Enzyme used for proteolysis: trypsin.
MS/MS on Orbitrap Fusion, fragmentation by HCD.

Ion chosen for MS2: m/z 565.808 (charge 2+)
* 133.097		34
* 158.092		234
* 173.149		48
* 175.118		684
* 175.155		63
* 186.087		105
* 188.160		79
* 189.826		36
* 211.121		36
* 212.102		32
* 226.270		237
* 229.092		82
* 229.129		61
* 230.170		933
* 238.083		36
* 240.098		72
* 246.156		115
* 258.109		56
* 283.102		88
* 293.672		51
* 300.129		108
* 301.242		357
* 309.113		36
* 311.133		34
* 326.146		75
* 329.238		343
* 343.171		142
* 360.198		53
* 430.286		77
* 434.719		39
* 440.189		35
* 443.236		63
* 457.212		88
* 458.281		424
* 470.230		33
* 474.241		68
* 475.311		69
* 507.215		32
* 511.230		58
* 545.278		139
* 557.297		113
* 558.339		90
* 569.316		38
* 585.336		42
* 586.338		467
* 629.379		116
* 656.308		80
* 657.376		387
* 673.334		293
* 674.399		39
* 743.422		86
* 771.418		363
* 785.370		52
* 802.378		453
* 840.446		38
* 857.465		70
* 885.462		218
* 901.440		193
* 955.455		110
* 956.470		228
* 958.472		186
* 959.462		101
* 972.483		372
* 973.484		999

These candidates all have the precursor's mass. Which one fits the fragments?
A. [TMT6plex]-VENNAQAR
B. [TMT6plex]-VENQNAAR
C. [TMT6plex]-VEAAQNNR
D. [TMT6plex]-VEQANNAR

D
b and y ions matched: 7 for A, 7 for B, 5 for C and 13 for D.

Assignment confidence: firm
Marked peaks: 230.170 [whole tag], 175.118 [y1+], 586.338 [b3+], 802.378 [y7+], 458.281 [b2+], 657.376 [b4+], 771.418 [b5+], 301.242 [a1+], 329.238 [b1+], 673.334 [y6+], 158.092 [y1-NH3+], 885.462 [b6+], 343.171 [y3-NH3+], 545.278 [y5+], 629.379 [a4+], 246.156 [y2+], 557.297 [precursor-NH3++], 300.129 [ANN internal], 186.087 [AN internal], 558.339 [a3+], 457.212 [y4-NH3+], 743.422 [a5+], 229.092 [NN internal], 656.308 [y6-NH3+], 430.286 [a2+], 240.098 [EQ-H2O internal], 857.465 [a6+], 474.241 [y4+], 229.129 [y2-NH3+], 258.109 [EQ internal], 360.198 [y3+], 569.316 [b3-NH3+]